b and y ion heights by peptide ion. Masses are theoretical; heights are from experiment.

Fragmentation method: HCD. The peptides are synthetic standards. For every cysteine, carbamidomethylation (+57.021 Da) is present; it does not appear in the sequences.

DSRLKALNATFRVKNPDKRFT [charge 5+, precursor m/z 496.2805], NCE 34
120.066 20 y1
203.066 4 b2
267.134 4 y2
276.169 22 y4^2
300.677 7 b5^2
336.195 44 b6^2
359.167 51 b3
382.208 84 y6^2
392.737 18 b7^2
423.235 22 y3
439.230 9 y7^2
449.759 13 b8^2
458.593 7 b12^3
472.251 33 b4
503.277 7 y8^2
503.616 9 y12^3
527.295 38 y13^3
534.314 27 b14^3
551.330 100 y4
565.309 69 y14^3
572.329 29 b15^3
600.346 51 b5
603.004 20 y15^3
604.680 7 b16^3
626.683 18 y16^3
630.862 4 y10^2
643.022 11 b17^3
666.357 29 y5
669.381 4 y17^3
671.383 22 b6
687.386 4 b12^2
704.396 16 y11^2
754.920 27 y12^2
763.410 29 y6
784.468 4 b7
790.439 27 y13^2
800.968 11 b14^2
847.460 29 y14^2
857.989 2 b15^2
877.453 4 y7

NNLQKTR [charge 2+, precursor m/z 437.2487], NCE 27
175.119 35 y1
229.093 84 b2
276.167 39 y2
323.206 14 y5^2
342.177 32 b3
380.227 60 y6^2
404.262 45 y3
470.236 3 b4
532.320 100 y4
645.404 94 y5
699.378 6 b6
759.447 10 y6

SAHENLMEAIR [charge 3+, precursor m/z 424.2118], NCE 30
159.076 7 b2
175.119 26 y1
288.203 10 y2
296.135 7 b3
310.165 1 y5^2
326.656 1 b6^2
359.240 33 y3
423.729 2 y7^2
425.178 9 b4
488.283 100 y4
539.221 40 b5
619.323 27 y5
652.305 44 b6
783.345 2 b7

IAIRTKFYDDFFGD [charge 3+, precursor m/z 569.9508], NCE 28
134.045 93 y1
185.128 13 b2
191.066 100 y2
298.213 1 b3
338.135 10 y3
342.232 2 b6^2
454.314 8 b4
497.298 2 b8^2
554.811 13 b9^2
612.325 28 b10^2
683.456 4 b6
685.859 78 b11^2
759.393 21 b12^2
762.362 3 y12^2
787.904 9 b13^2
797.880 3 y13^2
830.525 8 b7
993.588 2 b8
1108.615 4 b9
1223.642 3 b10
1370.710 2 b11

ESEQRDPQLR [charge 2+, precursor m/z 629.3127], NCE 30
175.119 8 y1
288.203 1 y2
456.754 17 y7^2
513.314 100 y4
564.791 12 y9^2
628.341 3 y5
630.284 2 b5
745.311 83 b6
970.422 3 b8
1083.506 4 b9

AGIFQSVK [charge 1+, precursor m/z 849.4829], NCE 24
242.150 15 b3
333.213 100 y3
389.218 38 b4
461.272 59 y4
517.277 56 b5
604.309 65 b6
608.340 96 y5
703.377 90 b7
721.424 18 y6

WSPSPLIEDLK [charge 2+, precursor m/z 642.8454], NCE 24
147.113 1 y1
260.197 6 y2
274.119 25 b2
375.224 1 y3
414.247 10 y7^2
457.763 2 y8^2
458.203 2 b4
504.266 5 y4
506.290 100 y9^2
549.806 6 y10^2
617.350 3 y5
827.487 20 y7
914.519 6 y8
1011.572 60 y9
1098.604 7 y10

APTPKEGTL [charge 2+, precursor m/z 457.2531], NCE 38
132.102 18 y1
169.097 37 b2
233.150 6 y2
270.145 7 b3
322.684 12 y6^2
419.214 5 y4
421.735 3 y8^2
547.309 27 y5
644.361 100 y6
745.409 21 y7
842.462 2 y8

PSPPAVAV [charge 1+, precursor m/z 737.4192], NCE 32
185.092 2 b2
282.145 2 b3
450.235 6 b5
456.282 6 y5
549.303 10 b6
553.334 100 y6
620.340 6 b7
640.366 2 y7

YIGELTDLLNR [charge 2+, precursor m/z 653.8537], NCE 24
175.119 2 y1
277.155 43 b2
289.162 6 y2
334.176 7 b3
402.246 6 y3
422.748 1 y7^2
463.219 15 b4
515.330 5 y4
515.780 2 y9^2
572.322 6 y10^2
576.303 7 b5
630.357 12 y5
677.350 2 b6
731.405 32 y6
792.377 2 b7
844.489 25 y7
905.461 2 b8
973.531 6 y8
1018.546 2 b9
1030.553 100 y9
1143.637 2 y10

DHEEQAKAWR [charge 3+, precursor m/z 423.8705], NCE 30
175.119 19 y1
253.093 46 b2
280.669 6 y4^2
316.187 5 y5^2
361.198 23 y2
380.217 4 y6^2
382.136 15 b3
432.235 100 y3
444.738 6 y7^2
509.259 23 y8^2
511.178 17 b4
560.330 34 y4
577.789 3 y9^2
631.367 19 y5
639.237 15 b5
710.274 8 b6
759.426 5 y6

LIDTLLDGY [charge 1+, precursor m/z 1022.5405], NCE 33
182.081 3 y1
227.175 37 b2
239.103 5 y2
342.202 34 b3
354.130 5 y3
443.250 100 b4
467.214 5 y4
556.334 32 b5
580.298 3 y5
669.418 4 b6
784.445 2 b7